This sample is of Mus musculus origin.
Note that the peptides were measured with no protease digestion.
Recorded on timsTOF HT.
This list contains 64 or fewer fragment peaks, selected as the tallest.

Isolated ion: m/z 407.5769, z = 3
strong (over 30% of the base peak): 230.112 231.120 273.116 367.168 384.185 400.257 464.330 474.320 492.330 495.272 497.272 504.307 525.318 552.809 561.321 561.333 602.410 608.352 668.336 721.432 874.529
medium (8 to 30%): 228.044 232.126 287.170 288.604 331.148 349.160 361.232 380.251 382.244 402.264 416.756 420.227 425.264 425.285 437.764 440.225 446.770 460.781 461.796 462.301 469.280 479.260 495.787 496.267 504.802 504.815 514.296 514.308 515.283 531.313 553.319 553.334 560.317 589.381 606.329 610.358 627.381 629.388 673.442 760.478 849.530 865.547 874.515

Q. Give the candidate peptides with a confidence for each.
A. VNSAKIIKHPN
Confidence in the match: 99%

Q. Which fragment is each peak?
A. 230.112 (y2); 367.168 (y3); 495.272 (y4); 608.352 (y5); 721.432 (y6); 849.530 (y7); 425.264 (y7++); 460.781 (y8++); 504.307 (y9++); 561.321 (y10++); 349.160 (y3-H2O); 416.756 (y7-NH3++); 495.787 (y9-NH3++); 552.809 (y10-NH3++); 273.116 (internal NSA); 287.170 (internal SAK); 492.330 (internal IIKH)

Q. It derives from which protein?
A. Trypsin-4 (Try4, Q9R0T7), residues 88 to 98 (other genes whose proteins hold it: 1).

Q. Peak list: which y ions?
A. y2, y3, y4, y5, y6, y7, y8, y9 and y10.

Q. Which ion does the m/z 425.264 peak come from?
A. m/z 425.264: y7++, the last 7 residues (KIIKHPN), charge 2+.